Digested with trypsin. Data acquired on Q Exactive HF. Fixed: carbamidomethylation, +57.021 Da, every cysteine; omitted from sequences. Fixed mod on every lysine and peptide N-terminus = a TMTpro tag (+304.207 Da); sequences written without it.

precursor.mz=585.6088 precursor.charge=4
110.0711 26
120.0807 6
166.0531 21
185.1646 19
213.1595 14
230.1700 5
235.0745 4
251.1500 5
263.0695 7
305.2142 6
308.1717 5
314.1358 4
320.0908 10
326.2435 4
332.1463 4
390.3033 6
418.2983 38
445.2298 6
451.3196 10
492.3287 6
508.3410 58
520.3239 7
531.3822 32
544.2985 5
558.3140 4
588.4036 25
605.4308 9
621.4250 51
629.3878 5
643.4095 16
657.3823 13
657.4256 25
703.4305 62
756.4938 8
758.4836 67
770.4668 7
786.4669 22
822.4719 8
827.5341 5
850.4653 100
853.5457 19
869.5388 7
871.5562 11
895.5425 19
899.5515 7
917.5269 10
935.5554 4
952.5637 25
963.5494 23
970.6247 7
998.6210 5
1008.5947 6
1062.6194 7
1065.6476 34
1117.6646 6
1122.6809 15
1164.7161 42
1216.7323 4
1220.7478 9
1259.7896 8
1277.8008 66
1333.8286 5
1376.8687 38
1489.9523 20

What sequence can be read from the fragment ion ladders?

At charge 4+, a precursor m/z of 585.6088 gives a neutral mass of 2338.406 Da.

The y ions, taken from the C-terminus, build up from water plus a proton (19.018):
y1 451.3196: +432.3018 = K(+304.21)
y2 508.3410: +57.0214 = G
y3 621.4250: +113.0840 = L/I
y4 758.4836: +137.0586 = H
y5 895.5425: +137.0589 = H
y6 952.5637: +57.0212 = G
y7 1065.6476: +113.0839 = L/I
y8 1164.7161: +99.0685 = V
y9 1277.8008: +113.0847 = L/I
y10 1376.8687: +99.0679 = V
y11 1489.9523: +113.0836 = L/I
MH+ minus the last y ion: 849.46 = an unresolved gap

Stepping through the b ions from the N-terminus, beginning from a proton (1.007):
b1 418.2983: +417.2910 = L/I with the terminal +304.21
b2 531.3822: +113.0839 = L/I
b3 588.4036: +57.0214 = G
b4 703.4305: +115.0269 = maybe D
b5 850.4653: +147.0348 = M(+15.99)
b6 963.5494: +113.0841 = L/I
b7 1062.6194: +99.0700 = V

These steps get as far as LLG<115.0269>M(ox)LVLVLGHHLGK, leaving the gaps open. L = Leu or Ile.

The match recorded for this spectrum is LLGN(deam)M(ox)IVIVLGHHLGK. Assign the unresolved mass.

The gap of 115.0269 is N(deam), calculated 115.027.
Its calculated mass is 2338.406 Da, and the precursor gives 2338.406.

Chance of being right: 99%
Peak labels: [(451.3196, "y1"), (508.3410, "y2"), (621.4250, "y3"), (758.4836, "y4"), (895.5425, "y5"), (952.5637, "y6"), (1065.6476, "y7"), (1164.7161, "y8"), (1277.8008, "y9"), (1376.8687, "y10"), (1489.9523, "y11"), (418.2983, "b1"), (531.3822, "b2"), (588.4036, "b3"), (703.4305, "b4"), (850.4653, "b5"), (963.5494, "b6"), (1062.6194, "b7"), (786.4669, "b5-CH4SO"), (899.5515, "b6-CH4SO"), (998.6210, "b7-CH4SO"), (390.3033, "a1"), (822.4719, "a5"), (935.5554, "a6"), (185.1646, "internal IV-CO"), (213.1595, "internal IV"), (235.0745, "internal N(deam)M(ox)-CO"), (251.1500, "internal HL"), (263.0695, "internal N(deam)M(ox)"), (308.1717, "internal LGH"), (320.0908, "internal GN(deam)M(ox)"), (326.2435, "internal IVI"), (332.1463, "internal GHH"), (445.2298, "internal LGHH"), (110.0711, "immonium H"), (305.2142, "tag ion")]